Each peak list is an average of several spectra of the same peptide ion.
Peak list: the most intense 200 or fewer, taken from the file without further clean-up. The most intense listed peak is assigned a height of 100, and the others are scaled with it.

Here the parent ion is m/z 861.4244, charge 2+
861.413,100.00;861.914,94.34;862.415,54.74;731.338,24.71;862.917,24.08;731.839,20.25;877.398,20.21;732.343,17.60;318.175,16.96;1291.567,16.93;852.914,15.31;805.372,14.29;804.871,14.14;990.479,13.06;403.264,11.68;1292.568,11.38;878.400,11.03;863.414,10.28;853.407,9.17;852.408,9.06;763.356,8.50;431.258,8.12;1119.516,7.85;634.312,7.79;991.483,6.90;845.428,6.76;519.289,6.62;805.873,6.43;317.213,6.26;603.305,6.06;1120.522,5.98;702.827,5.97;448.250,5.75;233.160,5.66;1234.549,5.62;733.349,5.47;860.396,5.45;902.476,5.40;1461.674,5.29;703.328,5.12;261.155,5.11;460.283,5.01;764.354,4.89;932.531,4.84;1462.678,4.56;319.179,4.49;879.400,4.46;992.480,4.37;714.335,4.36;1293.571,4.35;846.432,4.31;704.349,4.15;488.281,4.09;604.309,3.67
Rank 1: LFGLGDELNEDAMLGK [0.99]
Theoretical neutral mass: 1720.8342 Da
Share of listed intensity explained: 95%
Residues the ladder does not order: L14-K16
Interpreted peaks:
317.213 → y3
448.250 → y4
519.289 → y5
634.312 → y6
763.356 → y7
877.398 → y8
990.479 → y9
1119.516 → y10
1234.549 → y11
1291.567 → y12
702.827 → y13²⁺
1461.674 → y14
731.338 → y14²⁺
804.871 → y15²⁺
261.155 → b2
318.175 → b3
431.258 → b4
488.281 → b5
603.305 → b6
845.428 → b8
714.335 → b7-H2O
233.160 → a2
403.264 → a4
460.283 → a5
852.408 → prec-H2O²⁺
861.413 → prec²⁺
319.179 → b3 M+1
604.309 → b6 M+1
703.328 → y13²⁺ M+1
731.839 → y14²⁺ M+1
732.343 → y14²⁺ M+2
764.354 → y7 M+1
805.372 → y15²⁺ M+1
805.873 → y15²⁺ M+2
846.432 → b8 M+1
852.914 → prec-H2O²⁺ M+1
853.407 → prec-H2O²⁺ M+2
861.914 → prec²⁺ M+1
862.415 → prec²⁺ M+2
862.917 → prec²⁺ M+3
878.400 → y8 M+1
879.400 → y8 M+2
991.483 → y9 M+1
992.480 → y9 M+2
1120.522 → y10 M+1
1292.568 → y12 M+1
1293.571 → y12 M+2
1462.678 → y14 M+1

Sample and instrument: Organism: Zea mays. Peptide fragmentation: CID.